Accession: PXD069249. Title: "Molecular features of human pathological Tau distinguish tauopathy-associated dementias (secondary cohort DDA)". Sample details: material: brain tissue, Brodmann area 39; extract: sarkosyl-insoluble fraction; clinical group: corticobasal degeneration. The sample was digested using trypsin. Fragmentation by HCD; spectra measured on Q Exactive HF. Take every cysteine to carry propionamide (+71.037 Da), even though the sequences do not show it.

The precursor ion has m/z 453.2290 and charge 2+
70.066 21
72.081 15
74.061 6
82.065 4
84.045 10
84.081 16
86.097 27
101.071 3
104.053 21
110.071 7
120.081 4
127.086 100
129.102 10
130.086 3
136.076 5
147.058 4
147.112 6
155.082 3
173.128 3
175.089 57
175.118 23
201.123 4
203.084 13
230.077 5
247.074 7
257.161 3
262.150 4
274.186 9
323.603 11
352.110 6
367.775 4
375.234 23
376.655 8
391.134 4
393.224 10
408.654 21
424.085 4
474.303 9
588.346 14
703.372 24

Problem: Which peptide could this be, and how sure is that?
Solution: AMDNVTVR (secure, 99%)

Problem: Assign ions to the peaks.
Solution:
| m/z | ion |
|---|---|
| 72.081 | immonium V |
| 74.061 | immonium T |
| 104.053 | immonium M |
| 175.089 | a2 |
| 175.118 | y1 |
| 203.084 | b2 |
| 257.161 | y2-NH3 |
| 274.186 | y2 |
| 375.234 | y3 |
| 474.303 | y4 |
| 588.346 | y5 |
| 703.372 | y6 |

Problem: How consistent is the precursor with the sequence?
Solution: The calculated m/z is 453.2291, so the error is -0.2 ppm.

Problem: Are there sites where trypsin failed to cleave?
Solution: None were missed.

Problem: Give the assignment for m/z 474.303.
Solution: The m/z 474.303 peak is y4, meaning the last 4 residues (VTVR), charge 1+.